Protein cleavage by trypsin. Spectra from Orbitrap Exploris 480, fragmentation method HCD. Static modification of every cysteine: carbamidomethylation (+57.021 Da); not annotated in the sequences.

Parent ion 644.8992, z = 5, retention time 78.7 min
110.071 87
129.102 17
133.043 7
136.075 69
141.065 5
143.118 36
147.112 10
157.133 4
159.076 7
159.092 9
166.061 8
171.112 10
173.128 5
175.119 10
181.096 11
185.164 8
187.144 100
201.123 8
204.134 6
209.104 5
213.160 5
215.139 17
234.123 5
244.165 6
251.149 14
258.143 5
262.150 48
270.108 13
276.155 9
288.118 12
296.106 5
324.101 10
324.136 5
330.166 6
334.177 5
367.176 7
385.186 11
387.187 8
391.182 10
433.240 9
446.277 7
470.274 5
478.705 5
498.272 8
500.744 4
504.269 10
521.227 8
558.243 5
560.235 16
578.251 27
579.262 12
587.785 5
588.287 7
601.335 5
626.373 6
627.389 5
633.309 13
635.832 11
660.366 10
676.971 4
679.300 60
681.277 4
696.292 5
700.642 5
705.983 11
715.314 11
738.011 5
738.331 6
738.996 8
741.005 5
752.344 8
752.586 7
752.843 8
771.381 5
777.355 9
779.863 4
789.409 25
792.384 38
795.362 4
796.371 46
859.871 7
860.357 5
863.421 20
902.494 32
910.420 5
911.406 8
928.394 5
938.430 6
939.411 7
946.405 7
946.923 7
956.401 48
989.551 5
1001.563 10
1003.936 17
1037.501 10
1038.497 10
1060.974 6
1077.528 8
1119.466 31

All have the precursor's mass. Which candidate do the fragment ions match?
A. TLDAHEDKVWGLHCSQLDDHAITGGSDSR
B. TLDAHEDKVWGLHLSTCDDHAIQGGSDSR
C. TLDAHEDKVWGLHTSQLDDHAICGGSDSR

Answer: A (TLDAHEDKVWGLHCSQLDDHAITGGSDSR).

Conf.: confident, 99%
Fragment annotation:
m/z 187.144: a2
m/z 110.071: immonium H
m/z 679.300: y7
m/z 262.150: y2
m/z 792.384: y8
m/z 578.251: y6
m/z 863.421: y9
m/z 215.139: b2
m/z 175.119: y1
m/z 159.092: immonium W
m/z 521.227: y5
m/z 859.871: y16++
m/z 133.043: immonium C(cam)
m/z 330.166: b3
m/z 910.420: b8
m/z 928.394: y17++
m/z 741.005: b19+++
m/z 779.863: y15++
m/z 500.744: y10++